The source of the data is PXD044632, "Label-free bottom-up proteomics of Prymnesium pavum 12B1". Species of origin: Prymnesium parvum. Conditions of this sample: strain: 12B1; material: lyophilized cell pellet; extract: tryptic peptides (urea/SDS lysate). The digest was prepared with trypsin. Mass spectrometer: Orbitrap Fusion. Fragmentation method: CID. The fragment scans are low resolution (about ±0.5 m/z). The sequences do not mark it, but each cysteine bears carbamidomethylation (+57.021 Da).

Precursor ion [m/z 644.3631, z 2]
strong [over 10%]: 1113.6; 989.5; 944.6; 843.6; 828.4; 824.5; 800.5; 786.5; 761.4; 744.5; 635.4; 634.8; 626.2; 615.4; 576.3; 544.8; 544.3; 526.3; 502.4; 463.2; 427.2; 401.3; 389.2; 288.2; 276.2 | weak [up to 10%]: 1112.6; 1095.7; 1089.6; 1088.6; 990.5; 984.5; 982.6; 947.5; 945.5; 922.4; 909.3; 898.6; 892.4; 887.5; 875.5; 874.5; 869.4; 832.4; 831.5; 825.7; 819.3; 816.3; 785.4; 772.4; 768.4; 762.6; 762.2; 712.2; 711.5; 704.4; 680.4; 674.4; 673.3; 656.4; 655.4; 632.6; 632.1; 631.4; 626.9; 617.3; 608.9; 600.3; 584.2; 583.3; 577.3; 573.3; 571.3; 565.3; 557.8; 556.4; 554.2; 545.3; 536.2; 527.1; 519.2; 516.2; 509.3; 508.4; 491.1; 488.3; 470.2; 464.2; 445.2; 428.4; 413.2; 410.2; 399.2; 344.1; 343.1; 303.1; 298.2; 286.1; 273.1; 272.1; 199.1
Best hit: ASGQTVELTLIR [99%]
PTMs: none; Elemental formula: C55H98N16O19; Calculated monoisotopic mass: 1286.7194 Da; Backbone bonds with an ion: 8 of 11; Protein: Calmodulin (AB1Y20_001329, A0AB34KD48); Position in protein: 999-1010; Organism: Prymnesium parvum; Neutral mass: 1286.712 Da; Residues the ladder does not order: A1-Q4
Assignments: 288.2 [y2], 344.1 [b4], 401.3 [y3], 427.2 [b5-H2O], 428.4 [b5-H2O iso1], 445.2 [b5], 502.4 [y4], 526.3 [b6-H2O], 527.1 [b6-H2O iso1], 544.3 [b6], 556.4 [y10-H2O(2+)], 615.4 [y5], 635.4 [precursor-H2O(2+)], 655.4 [b7-H2O], 673.3 [b7], 744.5 [y6], 768.4 [b8-H2O], 786.5 [b8], 843.6 [y7], 869.4 [b9-H2O], 887.5 [b9], 944.6 [y8], 945.5 [y8 iso1], 982.6 [b10-H2O], 1113.6 [b11]